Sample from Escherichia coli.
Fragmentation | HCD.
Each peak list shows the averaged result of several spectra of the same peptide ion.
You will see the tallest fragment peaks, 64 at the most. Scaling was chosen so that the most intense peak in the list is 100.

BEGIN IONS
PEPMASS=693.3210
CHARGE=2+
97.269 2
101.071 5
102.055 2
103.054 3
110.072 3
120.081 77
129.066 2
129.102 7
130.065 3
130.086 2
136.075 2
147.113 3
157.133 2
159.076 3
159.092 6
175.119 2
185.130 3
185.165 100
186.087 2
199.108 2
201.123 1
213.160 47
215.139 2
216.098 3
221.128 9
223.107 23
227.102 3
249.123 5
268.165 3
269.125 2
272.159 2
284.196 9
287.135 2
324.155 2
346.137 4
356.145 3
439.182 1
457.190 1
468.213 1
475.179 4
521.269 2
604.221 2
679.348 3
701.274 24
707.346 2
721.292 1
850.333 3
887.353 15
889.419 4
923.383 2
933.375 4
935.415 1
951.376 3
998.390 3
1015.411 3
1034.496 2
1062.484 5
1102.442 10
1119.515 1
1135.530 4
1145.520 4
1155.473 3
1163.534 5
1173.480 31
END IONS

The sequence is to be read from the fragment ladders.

The precursor is at m/z 693.3210, its charge is 2+, and its neutral mass is 1384.627 Da.

From the C-terminus, the y series, with water plus one proton (19.018) as its origin:
y2 223.107: +204.089 = a gap that may be F + G (this step gives no order)
y3 324.155: +101.048 = T
y4 475.179: +151.024 = E(+21.98)
y5 604.221: +129.042 = E
y6 701.274: +97.053 = P
y7 887.353: +186.079 = W
y8 1015.411: +128.058 = Q
y9 1102.442: +87.031 = S
y10 1173.480: +71.038 = A
Going from the last y ion to the whole peptide (MH+): 212.15 = a gap that may be L/I + V (this step gives no order)

b ladder, starting at 1.007 for a proton, read from the N-terminus:
b2 213.160: +212.153 = a gap that may be L/I + V (this step gives no order)
b3 284.196: +71.036 = A
b 1062.484: +778.288 = an unresolved gap
b 1163.534: +101.050 = T
Between the last b ion and the whole peptide (MH+ - H2O): 204.09 = a gap that may be F + G (this step gives no order)

Sequence with mass gaps: <gap 212.153>ASQWPEE[Cation:Na]T<gap 204.089>.

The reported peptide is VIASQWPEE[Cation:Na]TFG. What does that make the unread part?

- VI: calculated 212.152, observed 212.153
- FG: calculated 204.090, observed 204.089
Whole peptide: calculated 1384.628 Da, measured 1384.627.

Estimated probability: 0.99
Matched peaks: 223.107: y2 | 324.155: y3 | 475.179: y4 | 604.221: y5 | 701.274: y6 | 887.353: y7 | 1015.411: y8 | 1102.442: y9 | 1173.480: y10 | 213.160: b2 | 284.196: b3 | 1062.484: b9 | 1163.534: b10 | 998.390: y8-NH3 | 1155.473: y10-H2O | 1145.520: b10-H2O | 185.165: a2 | 1034.496: a9 | 1135.530: a10 | 157.133: int. IA-CO | 159.076: int. AS | 185.130: int. IA | 199.108: int. PE-CO | 216.098: int. SQ | 221.128: int. TF-CO | 227.102: int. PE | 249.123: int. TF | 269.125: int. ASQ-H2O | 272.159: int. IAS | 287.135: int. ASQ | 101.071: imm Q | 102.055: imm E | 120.081: imm F | 159.092: imm W